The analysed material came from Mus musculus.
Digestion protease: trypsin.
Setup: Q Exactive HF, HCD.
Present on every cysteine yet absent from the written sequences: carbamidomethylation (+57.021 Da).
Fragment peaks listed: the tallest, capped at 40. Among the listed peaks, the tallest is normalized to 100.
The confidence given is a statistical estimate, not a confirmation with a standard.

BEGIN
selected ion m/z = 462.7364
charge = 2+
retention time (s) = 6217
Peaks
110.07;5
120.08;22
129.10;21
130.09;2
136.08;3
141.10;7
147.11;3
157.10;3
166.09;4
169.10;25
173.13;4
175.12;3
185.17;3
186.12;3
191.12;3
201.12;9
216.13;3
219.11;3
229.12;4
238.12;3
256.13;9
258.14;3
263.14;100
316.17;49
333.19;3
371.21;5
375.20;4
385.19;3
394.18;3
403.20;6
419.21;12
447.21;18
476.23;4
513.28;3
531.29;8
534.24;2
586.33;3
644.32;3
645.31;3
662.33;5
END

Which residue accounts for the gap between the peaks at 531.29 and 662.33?
The observed gap, 131.04, agrees with the residue mass of methionine (M), 131.04.

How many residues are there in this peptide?
The peptide has 8 residues.

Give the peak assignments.
166.09 [y1 +F]; 263.14 [y2 +P]; 394.18 [y3 +M]; 216.13 [b2 +KS]; 531.29 [b5 +PAF]; 662.33 [b6 +M]; 513.28 [b5-H2O]; 644.32 [b6-H2O]; 645.31 [b6-NH3]; 141.10 [int PA-CO]; 169.10 [int PA]; 191.12 [int AF-CO]; 219.11 [int AF]; 238.12 [int SPA-H2O]; 256.13 [int SPA]; 316.17 [int PAF]; 403.20 [int SPAF]; 447.21 [int PAFM]; 120.08 [immonium F]

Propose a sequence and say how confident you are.
1) KSPAFMPF (high, 98%)

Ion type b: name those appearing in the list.
b2, b5 and b6.